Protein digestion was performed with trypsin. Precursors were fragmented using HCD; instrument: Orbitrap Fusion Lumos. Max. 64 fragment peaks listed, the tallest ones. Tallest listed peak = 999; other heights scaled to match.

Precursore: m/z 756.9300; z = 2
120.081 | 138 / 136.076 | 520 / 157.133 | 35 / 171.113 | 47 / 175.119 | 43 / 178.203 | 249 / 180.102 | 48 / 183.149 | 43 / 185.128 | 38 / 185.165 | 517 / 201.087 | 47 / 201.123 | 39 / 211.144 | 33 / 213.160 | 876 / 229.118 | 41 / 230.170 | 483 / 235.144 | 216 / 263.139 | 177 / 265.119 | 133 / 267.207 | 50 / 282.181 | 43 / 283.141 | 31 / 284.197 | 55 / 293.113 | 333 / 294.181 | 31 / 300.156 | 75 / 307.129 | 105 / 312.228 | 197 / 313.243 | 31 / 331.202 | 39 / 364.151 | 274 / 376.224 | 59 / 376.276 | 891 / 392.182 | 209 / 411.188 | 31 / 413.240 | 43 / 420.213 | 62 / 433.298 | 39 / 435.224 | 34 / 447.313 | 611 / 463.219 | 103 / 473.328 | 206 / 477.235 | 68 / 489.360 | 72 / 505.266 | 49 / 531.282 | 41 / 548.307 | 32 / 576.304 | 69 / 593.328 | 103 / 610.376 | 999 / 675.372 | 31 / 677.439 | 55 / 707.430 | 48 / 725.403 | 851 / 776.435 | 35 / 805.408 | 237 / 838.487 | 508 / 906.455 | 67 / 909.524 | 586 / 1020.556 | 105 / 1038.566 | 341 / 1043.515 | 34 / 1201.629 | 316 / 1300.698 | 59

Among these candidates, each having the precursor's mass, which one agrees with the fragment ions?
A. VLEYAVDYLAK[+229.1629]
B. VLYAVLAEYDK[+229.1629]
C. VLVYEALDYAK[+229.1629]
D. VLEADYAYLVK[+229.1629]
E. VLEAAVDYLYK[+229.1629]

Candidate C.

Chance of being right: 99%
Marked peaks:
376.276 → y1
447.313 → y2
610.376 → y3
725.403 → y4
838.487 → y5
909.524 → y6
1038.566 → y7
1201.629 → y8
1300.698 → y9
213.160 → b2
312.228 → b3
675.372 → b6
1020.556 → y7-H2O
185.165 → a2
157.133 → internal AL-CO
185.128 → internal AL
201.087 → internal EA
201.123 → internal LD-CO
229.118 → internal LD
235.144 → internal VY-CO
263.139 → internal VY
265.119 → internal YE-CO
293.113 → internal YE
300.156 → internal ALD
364.151 → internal YEA
376.224 → internal LVY
392.182 → internal VYE
463.219 → internal VYEA
477.235 → internal YEAL
505.266 → internal LVYE
136.076 → imm. Y
230.170 → cleaved tag